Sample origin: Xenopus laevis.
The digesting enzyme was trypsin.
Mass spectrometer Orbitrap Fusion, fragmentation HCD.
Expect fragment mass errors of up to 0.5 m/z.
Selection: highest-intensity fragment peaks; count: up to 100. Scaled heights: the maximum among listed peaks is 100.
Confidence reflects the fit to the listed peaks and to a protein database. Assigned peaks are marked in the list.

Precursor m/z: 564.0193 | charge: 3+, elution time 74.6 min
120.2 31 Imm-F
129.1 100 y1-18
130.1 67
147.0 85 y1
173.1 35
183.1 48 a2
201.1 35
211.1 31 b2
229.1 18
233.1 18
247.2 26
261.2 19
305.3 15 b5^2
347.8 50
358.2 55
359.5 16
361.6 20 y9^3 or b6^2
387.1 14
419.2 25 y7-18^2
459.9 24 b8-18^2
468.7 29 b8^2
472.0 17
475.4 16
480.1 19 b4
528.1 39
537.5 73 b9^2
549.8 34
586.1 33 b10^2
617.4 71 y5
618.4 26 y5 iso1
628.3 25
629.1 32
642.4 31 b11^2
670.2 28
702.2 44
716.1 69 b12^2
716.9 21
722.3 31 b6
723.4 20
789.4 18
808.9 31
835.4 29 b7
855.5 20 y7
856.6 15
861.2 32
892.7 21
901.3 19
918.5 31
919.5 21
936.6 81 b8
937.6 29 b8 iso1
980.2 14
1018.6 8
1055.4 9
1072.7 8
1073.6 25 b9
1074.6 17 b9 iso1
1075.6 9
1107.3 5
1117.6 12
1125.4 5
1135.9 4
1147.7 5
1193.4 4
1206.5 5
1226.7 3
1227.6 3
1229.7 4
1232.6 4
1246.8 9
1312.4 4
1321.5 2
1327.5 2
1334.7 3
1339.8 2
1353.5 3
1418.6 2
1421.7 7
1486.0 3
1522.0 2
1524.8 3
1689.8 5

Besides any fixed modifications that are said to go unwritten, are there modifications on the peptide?
The answer is no.

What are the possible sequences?
PLLREIITHPLFIK, almost certain, 99%

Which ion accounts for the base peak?
The signal at m/z 129.1 corresponds to y1-18, namely the last residue (K), charge 1+ after loss of water.

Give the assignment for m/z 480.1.
m/z 480.1 = b4; the first 4 residues (PLLR), charge 1+.